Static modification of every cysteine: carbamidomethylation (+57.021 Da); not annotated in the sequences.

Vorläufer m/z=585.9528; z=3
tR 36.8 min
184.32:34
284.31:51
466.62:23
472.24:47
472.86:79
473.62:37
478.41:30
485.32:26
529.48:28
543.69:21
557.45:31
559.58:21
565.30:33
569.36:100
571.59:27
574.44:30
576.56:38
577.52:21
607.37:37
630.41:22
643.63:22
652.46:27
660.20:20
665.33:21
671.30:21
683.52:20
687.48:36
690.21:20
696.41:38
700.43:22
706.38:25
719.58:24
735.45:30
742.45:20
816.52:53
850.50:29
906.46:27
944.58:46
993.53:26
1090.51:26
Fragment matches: y4 = 478.41 | y5 = 607.37 | y6 = 735.45 | y8 = 906.46 | y9 = 993.53 | y10 = 1090.51 | b3 = 472.24 | b4 = 569.36 | b7 = 850.50 | b12²⁺ = 690.21
Plausible peptides:
1. RWEPPPSGNQETTTR, high
Modified residues: none
Calculated monoisotopic mass: 1754.8336 Da
Mass error: +1.7 ppm
Intensity explained: 29%
Cleavages seen: 9 of 14
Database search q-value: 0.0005
Observed mass: 1754.837 Da

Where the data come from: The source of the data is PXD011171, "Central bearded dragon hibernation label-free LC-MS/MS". Material from Pogona vitticeps was analysed. The digestion used trypsin. Instrument: Orbitrap Fusion Lumos. MS2 resolution: low (0.5 m/z tolerance).